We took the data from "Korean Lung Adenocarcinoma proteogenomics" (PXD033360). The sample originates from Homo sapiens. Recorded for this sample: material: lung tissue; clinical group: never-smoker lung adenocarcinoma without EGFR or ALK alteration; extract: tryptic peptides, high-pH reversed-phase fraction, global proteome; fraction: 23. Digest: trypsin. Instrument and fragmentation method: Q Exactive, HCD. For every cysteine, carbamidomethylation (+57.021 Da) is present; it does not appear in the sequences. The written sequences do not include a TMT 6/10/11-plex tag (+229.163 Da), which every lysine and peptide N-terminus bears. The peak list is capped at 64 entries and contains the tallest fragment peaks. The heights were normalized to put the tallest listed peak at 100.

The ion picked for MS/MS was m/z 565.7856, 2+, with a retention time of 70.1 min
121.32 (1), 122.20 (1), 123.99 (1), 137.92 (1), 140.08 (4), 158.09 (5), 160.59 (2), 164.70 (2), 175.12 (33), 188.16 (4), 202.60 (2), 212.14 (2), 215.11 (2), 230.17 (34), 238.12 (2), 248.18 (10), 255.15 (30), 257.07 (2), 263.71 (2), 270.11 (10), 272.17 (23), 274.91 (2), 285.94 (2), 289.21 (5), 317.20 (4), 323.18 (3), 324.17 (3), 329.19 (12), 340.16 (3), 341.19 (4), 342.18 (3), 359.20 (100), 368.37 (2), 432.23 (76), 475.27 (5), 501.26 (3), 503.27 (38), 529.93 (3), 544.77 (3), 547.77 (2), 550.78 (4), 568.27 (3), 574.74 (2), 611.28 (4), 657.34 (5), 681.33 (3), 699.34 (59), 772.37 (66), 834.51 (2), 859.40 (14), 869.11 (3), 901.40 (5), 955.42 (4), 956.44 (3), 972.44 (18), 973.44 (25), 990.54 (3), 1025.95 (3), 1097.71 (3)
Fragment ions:
175.12: y1 +R
272.17: y2 +P
359.20: y3 +S
699.34: y7
317.20: b1 +S
432.23: b2 +D
503.27: b3 +A
657.34: b5 +PG
772.37: b6 +D
859.40: b7 +S
158.09: y1-NH3
255.15: y2-NH3
341.19: y3-H2O
342.18: y3-NH3
611.28: y6-NH3
681.33: y7-H2O
289.21: a1
475.27: a3
270.11: int. PGD
230.17: tag ion
Putative peptide: SDAPGDSPR
Confidence in the match: firm, 99%
Modifications: only the fixed ones
Monoisotopic mass: 1129.5567 Da
Error: -0.0 ppm
Explained intensity: 77%
Backbone bonds with an ion: 7 of 8
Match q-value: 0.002
Protein: Protocadherin-1 (PCDH1, Q08174)
Measured neutral mass: 1129.557 Da
Termini: one end was not made by the enzyme